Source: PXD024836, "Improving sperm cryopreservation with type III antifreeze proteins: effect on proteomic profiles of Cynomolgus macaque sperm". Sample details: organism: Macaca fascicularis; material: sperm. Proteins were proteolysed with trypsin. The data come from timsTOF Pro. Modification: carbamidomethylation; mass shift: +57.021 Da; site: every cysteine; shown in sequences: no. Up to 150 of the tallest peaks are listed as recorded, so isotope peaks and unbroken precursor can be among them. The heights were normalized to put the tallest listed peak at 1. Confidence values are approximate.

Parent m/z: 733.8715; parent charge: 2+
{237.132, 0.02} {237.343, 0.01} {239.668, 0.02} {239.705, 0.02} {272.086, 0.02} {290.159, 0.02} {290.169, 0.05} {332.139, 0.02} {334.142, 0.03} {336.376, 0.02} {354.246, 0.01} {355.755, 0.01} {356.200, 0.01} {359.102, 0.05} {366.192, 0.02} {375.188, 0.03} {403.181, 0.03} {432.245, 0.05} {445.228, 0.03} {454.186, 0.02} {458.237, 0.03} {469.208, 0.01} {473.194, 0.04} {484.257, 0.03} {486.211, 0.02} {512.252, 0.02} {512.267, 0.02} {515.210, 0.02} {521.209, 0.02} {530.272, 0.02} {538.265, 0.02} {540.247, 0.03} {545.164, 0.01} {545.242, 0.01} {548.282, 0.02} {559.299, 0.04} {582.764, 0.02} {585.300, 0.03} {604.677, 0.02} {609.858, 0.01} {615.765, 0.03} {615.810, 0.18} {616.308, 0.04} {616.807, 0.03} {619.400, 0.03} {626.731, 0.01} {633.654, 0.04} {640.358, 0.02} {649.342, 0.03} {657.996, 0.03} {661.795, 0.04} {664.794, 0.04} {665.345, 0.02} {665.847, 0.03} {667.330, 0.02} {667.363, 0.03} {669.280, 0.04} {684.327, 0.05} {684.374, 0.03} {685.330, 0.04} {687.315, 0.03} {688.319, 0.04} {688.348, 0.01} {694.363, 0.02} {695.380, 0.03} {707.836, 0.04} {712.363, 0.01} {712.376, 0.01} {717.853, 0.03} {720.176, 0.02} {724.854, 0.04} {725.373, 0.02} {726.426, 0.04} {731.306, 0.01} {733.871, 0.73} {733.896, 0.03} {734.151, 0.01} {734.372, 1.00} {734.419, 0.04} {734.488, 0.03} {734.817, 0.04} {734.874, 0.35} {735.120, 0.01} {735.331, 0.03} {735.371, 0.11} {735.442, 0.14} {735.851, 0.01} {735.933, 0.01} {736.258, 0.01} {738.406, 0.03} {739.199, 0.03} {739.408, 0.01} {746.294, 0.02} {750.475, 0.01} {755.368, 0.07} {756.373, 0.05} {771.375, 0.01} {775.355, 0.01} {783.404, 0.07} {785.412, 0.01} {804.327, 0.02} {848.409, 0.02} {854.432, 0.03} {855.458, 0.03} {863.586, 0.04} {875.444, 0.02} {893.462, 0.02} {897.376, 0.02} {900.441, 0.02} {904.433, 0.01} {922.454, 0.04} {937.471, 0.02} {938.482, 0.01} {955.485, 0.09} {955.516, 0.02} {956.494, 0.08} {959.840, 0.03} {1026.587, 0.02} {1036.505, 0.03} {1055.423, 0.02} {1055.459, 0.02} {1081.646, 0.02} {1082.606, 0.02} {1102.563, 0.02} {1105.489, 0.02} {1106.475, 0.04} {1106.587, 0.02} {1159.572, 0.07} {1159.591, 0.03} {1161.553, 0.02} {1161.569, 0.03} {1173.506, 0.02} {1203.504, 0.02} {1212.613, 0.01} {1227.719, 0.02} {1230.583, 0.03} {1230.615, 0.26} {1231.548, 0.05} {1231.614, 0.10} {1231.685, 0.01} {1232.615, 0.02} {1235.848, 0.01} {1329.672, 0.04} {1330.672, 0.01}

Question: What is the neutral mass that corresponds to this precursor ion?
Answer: The expression (m/z − 1.00728) × 2 evaluates to 1465.728 Da.

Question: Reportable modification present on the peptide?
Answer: No, none.

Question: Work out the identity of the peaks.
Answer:
- 432.245: y4
- 684.327: y6
- 755.368: y7
- 854.432: y8
- 955.485: y9
- 1102.563: y10
- 1159.591: y11
- 1230.615: y12
- 615.810: y12(2+)
- 1329.672: y13
- 665.345: y13(2+)
- 237.132: b2
- 512.267: b5
- 712.376: b7
- 783.404: b8
- 937.471: y9-H2O
- 1212.613: y12-H2O
- 290.159: b3-H2O
- 694.363: b7-H2O
- 684.374: a7
- 724.854: precursor-H2O(2+)
- 725.373: precursor-NH3(2+)
- 733.871: precursor(2+)
- 616.308: y12(2+) M+1
- 616.807: y12(2+) M+2
- 685.330: y6 M+1
- 734.372: precursor(2+) M+1
- 756.373: y7 M+1
- 938.482: y9-H2O M+1
- 956.494: y9 M+1
- 1231.614: y12 M+1
- 1232.615: y12 M+2
- 1330.672: y13 M+1

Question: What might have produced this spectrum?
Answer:
1. HVAGFTVAHDVSAR: 99%

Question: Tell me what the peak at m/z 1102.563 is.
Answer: The ion y10 gives the peak at m/z 1102.563; it corresponds to the last 10 residues (FTVAHDVSAR), charge 1+.

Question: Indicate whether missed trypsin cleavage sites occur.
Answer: It has none.

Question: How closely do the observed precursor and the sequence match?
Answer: Calculated m/z 733.8786 implies an error of -9.6 ppm.

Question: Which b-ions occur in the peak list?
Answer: b2, b5, b7 and b8.